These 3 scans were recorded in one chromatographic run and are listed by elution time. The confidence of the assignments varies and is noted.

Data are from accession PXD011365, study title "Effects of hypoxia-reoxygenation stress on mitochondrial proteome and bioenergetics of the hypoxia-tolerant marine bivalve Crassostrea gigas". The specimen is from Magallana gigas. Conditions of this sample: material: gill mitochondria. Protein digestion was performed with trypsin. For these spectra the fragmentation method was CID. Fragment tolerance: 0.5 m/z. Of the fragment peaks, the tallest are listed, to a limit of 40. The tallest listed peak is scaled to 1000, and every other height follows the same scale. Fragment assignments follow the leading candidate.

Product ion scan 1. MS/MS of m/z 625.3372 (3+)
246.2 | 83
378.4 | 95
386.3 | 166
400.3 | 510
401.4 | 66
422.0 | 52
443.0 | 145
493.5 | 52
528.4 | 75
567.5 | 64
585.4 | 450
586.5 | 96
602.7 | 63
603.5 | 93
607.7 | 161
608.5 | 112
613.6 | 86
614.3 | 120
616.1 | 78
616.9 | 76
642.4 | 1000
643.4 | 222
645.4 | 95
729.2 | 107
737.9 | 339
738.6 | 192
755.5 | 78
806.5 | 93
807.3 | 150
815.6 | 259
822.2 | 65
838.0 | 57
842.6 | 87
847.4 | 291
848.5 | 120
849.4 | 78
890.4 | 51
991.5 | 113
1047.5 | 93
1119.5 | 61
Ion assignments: 400.3: y4, 528.4: y5, 585.4: y6, 642.4: y7, 755.5: y8, 378.4: y8++, 842.6: y9, 422.0: y9++, 1119.5: b10, 645.4: b12++, 737.9: b14++, 822.2: b16++, 567.5: y6-H2O, 493.5: b5-NH3, 729.2: b14-H2O++, 401.4: y4 13C, 586.5: y6 13C, 643.4: y7 13C
Candidate sequences:
1. GKPQVFFDISIGGQPAGR (probable, 90%)
Modifications: none
Calculated mass: 1872.9846 Da
Explained intensity: 57%

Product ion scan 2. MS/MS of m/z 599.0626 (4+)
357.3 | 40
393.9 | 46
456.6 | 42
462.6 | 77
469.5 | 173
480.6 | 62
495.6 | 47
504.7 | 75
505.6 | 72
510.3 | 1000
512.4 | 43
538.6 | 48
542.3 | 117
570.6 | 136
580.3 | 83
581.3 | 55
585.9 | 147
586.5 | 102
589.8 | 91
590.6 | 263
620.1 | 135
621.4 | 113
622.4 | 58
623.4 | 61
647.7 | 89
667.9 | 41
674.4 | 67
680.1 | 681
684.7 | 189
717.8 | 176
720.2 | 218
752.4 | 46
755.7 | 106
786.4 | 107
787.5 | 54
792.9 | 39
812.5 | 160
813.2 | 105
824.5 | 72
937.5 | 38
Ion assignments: 512.4: y4, 570.6: y10++, 620.1: y11++, 684.7: y12++, 720.2: y13++, 755.7: y14++, 812.5: y15++, 542.3: y15+++, 585.9: y16+++, 647.7: y18+++, 680.1: y19+++, 717.8: y20+++, 752.4: b7-H2O, 937.5: b9-H2O
Candidate sequences:
1. QDLPNAMNAAEVTDKLGLHSLR (confident, 99%)
Modifications: none
Calculated mass: 2392.2169 Da
Explained intensity: 43%
From protein: ADP-ribosylation factor (A0A8W8MRV1)
Organism: Magallana gigas

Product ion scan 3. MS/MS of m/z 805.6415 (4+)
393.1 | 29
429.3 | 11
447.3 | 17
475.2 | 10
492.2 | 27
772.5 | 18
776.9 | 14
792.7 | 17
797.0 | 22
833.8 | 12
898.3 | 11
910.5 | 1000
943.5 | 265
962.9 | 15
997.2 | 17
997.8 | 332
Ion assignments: 797.0: y20+++, 910.5: y23+++, 997.8: y25+++, 393.1: b3, 492.2: b4, 943.5: y8-H2O or y24+++
Candidate sequences:
1. DNYVPEISYIDQHDIIEVDPDTKEMLK (possible, 60%)
2. none of these (possible, 40%)